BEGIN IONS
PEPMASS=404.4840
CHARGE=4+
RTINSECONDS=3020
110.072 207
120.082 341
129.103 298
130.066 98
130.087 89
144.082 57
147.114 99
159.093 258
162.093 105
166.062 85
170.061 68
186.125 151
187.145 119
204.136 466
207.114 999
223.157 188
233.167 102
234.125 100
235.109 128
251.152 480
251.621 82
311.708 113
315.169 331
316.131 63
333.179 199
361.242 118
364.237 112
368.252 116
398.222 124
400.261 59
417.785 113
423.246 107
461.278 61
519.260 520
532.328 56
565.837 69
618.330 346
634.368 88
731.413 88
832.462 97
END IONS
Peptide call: SFLHIGKTIVWEGK, 0.99
Modified residues: none | Mass error: +8.6 ppm | Intensity explained: 83% | Protein match: GDP-mannose 4,6 dehydratase (GMDS, O60547) | Residues: 288-301
Peak labels:
- 110.072: imm. H
- 120.082: imm. F
- 129.103: y1-H2O
- 130.087: y1-NH3
- 147.114: y1
- 159.093: imm. W
- 186.125: y2-H2O
- 204.136: y2
- 207.114: a2
- 223.157: int(LH-CO)
- 234.125: b4-H2O²⁺
- 235.109: b2
- 251.152: int(LH)
- 251.621: y4-NH3²⁺
- 315.169: y3-H2O
- 316.131: int(WE)
- 333.179: y3
- 364.237: int(LHI)
- 398.222: int(FLH)
- 400.261: int(IGKT)
- 423.246: y11³⁺
- 519.260: y4
- 565.837: y10²⁺
- 618.330: y5
- 634.368: y11²⁺
- 731.413: y6
- 832.462: y7

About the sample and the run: The sample derives from Homo sapiens. Digestion was done with trypsin. Fragmentation type: HCD.